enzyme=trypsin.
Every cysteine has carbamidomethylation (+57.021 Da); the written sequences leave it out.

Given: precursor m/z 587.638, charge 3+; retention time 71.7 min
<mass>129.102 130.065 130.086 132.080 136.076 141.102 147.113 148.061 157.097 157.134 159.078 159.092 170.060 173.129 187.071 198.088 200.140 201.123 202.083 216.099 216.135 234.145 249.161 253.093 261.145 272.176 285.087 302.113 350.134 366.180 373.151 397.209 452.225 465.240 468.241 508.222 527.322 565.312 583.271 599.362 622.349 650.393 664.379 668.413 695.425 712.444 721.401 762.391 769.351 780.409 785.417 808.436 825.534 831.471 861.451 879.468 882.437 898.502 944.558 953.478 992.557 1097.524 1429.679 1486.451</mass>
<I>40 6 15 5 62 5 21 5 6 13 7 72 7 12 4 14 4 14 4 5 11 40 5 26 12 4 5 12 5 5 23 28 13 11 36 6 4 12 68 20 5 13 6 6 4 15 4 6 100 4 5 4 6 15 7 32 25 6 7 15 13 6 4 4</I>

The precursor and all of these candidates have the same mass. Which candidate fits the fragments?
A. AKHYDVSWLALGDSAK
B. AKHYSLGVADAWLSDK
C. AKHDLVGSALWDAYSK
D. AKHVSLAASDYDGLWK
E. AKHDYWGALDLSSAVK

AKHDLVGSALWDAYSK, candidate C. Matches among the b and y ions: 2 for A, 2 for B, 17 for C, 2 for D and 3 for E.

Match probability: 0.99
Marked peaks: 129.102 y1-H2O | 130.086 y1-NH3 | 136.076 imm. Y | 147.113 y1 | 157.097 int VG | 159.078 int SA | 159.092 imm. W | 187.071 int DA | 198.088 int GSA-H2O | 200.140 b2 | 216.099 int GSA | 216.135 y2-H2O | 234.145 y2 | 253.093 int HD | 302.113 int WD | 350.134 int DAY | 366.180 int HDL | 373.151 int WDA | 397.209 y3 | 452.225 b4 | 465.240 int HDLV | 468.241 y4 | 565.312 b5 | 583.271 y5 | 664.379 b6 | 721.401 b7 | 769.351 y6 | 808.436 b8 | 861.451 b9-H2O | 879.468 b9 | 882.437 y7 | 953.478 y8 | 992.557 b10 | 1097.524 y10